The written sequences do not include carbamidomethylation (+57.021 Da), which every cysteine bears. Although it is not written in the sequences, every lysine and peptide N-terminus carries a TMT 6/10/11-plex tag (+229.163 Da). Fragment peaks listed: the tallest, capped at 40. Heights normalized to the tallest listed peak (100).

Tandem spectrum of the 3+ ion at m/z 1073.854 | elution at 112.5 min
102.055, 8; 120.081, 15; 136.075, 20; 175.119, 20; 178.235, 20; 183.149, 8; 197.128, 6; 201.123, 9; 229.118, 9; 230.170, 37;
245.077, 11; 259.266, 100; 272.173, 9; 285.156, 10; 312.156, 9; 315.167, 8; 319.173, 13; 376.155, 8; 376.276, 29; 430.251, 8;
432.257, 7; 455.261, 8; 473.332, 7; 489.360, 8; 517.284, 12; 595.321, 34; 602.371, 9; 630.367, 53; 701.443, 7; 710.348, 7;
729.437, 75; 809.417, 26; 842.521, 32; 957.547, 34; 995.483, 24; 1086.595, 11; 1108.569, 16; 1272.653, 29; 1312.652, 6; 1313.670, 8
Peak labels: {"y(1)+": 175.119, "y(3)+": 319.173, "y(4)+": 432.257, "y(5)+": 595.321, "y(6)+": 710.348, "y(7)+": 809.417, "y(9)+": 995.483, "y(10)+": 1108.569, "y(12)+": 1312.652, "b(2)+": 430.251, "b(3)+": 517.284, "b(4)+": 630.367, "b(5)+": 729.437, "b(6)+": 842.521, "b(7)+": 957.547, "b(8)+": 1086.595, "b(10)+": 1272.653, "a(4)+": 602.371, "a(5)+": 701.443, "int SL": 201.123, "int ID": 229.118, "int DE": 245.077, "int DLM[+15.9949]": 376.155, "imm. E": 102.055, "imm. F": 120.081, "imm. Y": 136.075, "cleaved tag": 230.170}
Suggested sequence: AESLVIDEADLM[+15.9949]LDM[+15.9949]GFLADVDYIGSR (90%)
PTMs: oxidation on M12 and oxidation on M15
Calculated monoisotopic mass: 3218.5566 Da
Intensity explained: 70%
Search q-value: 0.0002
Protein match: DEAD-box ATP-dependent RNA helicase CshB (cshB, P54475)
Neutral mass: 3218.540 Da
Residues the ladder does not order: A1-E2, A9-D10, L11-M15, G16-F17, A19-D20, G25-S26

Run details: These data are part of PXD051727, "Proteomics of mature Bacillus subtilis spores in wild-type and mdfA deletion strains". Sample from Bacillus subtilis PY79. Sample details: strain: PY79; material: mature spores; extract: high pH reversed-phase peptide fraction; fraction: 2. Enzymatic digestion was performed using trypsin. Instrument for these spectra: Orbitrap Fusion.